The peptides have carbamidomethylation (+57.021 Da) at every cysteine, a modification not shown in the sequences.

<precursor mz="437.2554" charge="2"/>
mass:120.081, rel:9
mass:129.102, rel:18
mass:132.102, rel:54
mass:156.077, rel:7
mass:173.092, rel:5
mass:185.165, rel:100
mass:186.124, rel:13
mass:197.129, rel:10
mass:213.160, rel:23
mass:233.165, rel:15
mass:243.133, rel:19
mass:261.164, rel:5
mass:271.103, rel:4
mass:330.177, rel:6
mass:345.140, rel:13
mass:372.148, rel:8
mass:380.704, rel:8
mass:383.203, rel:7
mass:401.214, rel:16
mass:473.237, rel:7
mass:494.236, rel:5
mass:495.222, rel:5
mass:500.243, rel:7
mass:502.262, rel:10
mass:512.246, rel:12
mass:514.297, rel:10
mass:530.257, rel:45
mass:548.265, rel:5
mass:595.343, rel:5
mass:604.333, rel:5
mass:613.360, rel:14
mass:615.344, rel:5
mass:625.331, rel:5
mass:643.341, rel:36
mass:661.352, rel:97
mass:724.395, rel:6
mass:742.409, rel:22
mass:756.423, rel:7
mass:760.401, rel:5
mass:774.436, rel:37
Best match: VLGKGSAEI
Assignment confidence: almost certain, 99%
Elemental formula: C38H68N10O13
Theoretical neutral mass: 872.4967 Da
Precursor mass error: -0.6 ppm
Intensity explained: 64%
Cleavages seen: 4 of 8
Order not fixed by the main ion series: K4-E8
What each peak is:
132.102,y1
185.165,a2
186.124,internal GK
213.160,b2
243.133,y2-H2O
330.177,internal GKGS
345.140,internal GSAE
604.333,y6
643.341,y7-H2O
661.352,y7
724.395,b8-H2O
742.409,b8
756.423,y8-H2O
774.436,y8

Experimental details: Conditions of this sample: run type: standard. Fragmentation type: HCD. Source: synthetic peptides.